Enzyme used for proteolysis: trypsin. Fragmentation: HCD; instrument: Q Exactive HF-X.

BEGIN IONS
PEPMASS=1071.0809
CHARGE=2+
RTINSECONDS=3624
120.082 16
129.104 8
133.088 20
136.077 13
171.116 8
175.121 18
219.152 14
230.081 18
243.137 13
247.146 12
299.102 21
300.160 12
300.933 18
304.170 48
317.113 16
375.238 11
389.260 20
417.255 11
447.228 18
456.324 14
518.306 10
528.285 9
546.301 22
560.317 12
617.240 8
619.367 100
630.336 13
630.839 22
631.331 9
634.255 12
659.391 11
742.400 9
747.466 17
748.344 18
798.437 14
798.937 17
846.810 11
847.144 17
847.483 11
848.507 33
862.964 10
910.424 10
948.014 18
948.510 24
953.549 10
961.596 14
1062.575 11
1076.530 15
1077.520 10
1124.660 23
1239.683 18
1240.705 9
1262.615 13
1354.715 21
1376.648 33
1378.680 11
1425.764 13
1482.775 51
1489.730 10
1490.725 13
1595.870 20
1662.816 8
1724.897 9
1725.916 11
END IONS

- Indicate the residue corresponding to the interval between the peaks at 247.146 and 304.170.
  Delta = 57.024; match: glycine (G) (residue mass 57.021).

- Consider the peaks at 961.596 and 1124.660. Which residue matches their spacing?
  The gap amounts to 163.064; the matching residue is tyrosine (Y) at residue mass 163.063.

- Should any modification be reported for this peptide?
  No, nothing to report.

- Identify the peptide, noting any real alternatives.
  VFGLELGADDYITKPFSLR (confident, 99%)

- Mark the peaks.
  y1 at 175.121 | y3 at 375.238 | y5 at 619.367 | y6 at 747.466 | y7 at 848.507 | y8 at 961.596 | y9 at 1124.660 | y10 at 1239.683 | y11 at 1354.715 | y12 at 1425.764 | y13 at 1482.775 | y14 at 1595.870 | y14 2+ at 798.437 | y15 at 1724.897 | y15 2+ at 862.964 | y17 2+ at 948.014 | b2 at 247.146 | b3 at 304.170 | b4 at 417.255 | b5 at 546.301 | b6 at 659.391 | b5-H2O at 528.285 | a2 at 219.152 | a4 at 389.260 | a5 at 518.306 | p-NH3 2+ at 1062.575 | internal-GL at 171.116 | internal-LE at 243.137 | internal-GLE at 300.160 | internal-FGLE at 447.228 | Imm-F at 120.082 | Imm-Y at 136.077 | y14 2+ iso1 at 798.937 | y17 2+ iso1 at 948.510

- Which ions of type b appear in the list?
  b2, b3, b4, b5 and b6.